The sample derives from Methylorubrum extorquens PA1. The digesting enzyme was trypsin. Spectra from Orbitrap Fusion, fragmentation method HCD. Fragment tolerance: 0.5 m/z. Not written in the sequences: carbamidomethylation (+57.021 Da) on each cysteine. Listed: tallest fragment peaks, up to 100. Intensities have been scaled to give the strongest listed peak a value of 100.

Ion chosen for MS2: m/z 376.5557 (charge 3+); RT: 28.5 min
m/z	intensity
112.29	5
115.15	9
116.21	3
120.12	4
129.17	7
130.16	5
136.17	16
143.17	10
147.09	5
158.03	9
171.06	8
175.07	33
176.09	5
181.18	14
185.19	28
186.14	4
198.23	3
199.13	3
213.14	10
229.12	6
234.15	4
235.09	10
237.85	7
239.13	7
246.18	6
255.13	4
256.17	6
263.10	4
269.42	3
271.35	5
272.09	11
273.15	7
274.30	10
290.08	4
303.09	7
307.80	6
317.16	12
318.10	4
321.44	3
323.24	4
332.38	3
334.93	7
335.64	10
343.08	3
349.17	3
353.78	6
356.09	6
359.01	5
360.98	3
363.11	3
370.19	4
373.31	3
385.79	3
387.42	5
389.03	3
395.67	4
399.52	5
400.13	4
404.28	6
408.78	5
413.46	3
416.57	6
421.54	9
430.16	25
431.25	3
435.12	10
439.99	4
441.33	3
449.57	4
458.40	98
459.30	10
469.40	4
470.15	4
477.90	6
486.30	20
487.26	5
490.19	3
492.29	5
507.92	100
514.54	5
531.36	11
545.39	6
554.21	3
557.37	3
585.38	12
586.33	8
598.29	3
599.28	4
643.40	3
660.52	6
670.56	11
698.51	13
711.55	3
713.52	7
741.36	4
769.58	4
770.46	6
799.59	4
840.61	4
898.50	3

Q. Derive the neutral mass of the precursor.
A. The m/z less the proton mass (1.00728), all multiplied by 3, is 1126.645 Da.

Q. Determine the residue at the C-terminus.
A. Arginine, written R.

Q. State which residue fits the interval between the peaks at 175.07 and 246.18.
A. Between the peaks lies a gap of 71.11, matching alanine (A), for which the residue mass is 71.04.

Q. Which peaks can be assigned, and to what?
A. 175.07 y1; 246.18 y2; 317.16 y3; 430.16 y4; 458.40 y8++; 507.92 y9++; 213.14 b2; 158.03 y1-NH3; 185.19 a2; 431.25 y4 iso1

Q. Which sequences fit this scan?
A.
1. IVVRDDIAAR, probability 99%